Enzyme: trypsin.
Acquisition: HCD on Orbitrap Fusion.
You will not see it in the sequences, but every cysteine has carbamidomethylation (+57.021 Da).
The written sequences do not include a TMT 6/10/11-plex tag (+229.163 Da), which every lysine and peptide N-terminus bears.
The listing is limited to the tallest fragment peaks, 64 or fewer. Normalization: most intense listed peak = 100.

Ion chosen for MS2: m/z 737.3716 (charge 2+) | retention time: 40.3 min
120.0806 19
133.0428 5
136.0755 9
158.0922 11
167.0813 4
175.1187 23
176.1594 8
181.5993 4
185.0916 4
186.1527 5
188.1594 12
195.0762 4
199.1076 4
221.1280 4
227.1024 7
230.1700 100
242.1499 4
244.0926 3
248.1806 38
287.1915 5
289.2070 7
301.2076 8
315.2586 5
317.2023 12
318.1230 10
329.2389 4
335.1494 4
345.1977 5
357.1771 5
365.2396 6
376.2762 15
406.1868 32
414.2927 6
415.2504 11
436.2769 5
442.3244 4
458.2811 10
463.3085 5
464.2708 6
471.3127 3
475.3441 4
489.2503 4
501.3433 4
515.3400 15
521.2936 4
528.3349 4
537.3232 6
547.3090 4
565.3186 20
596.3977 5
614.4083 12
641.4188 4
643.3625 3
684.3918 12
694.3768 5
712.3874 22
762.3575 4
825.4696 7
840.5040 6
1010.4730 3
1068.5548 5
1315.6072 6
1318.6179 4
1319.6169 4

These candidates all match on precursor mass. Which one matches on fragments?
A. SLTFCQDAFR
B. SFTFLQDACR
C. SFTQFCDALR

B. Count the b and y ions that match: 2 for A, 11 for B and 5 for C.

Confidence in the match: 99%
Matched peaks: 120.08 -> Imm-F, 133.04 -> Imm-C(cam), 158.09 -> y1-NH3, 175.12 -> y1, 230.17 -> tag ion, 289.21 -> a1, 317.20 -> b1, 318.12 -> y2-NH3, 335.15 -> y2, 357.18 -> int(LQD), 406.19 -> y3, 436.28 -> a2, 464.27 -> b2, 537.32 -> a3, 547.31 -> b3-H2O, 565.32 -> b3, 684.39 -> a4, 694.38 -> b4-H2O, 712.39 -> b4, 762.36 -> y6, 825.47 -> b5, 1010.47 -> y8, 1068.55 -> b7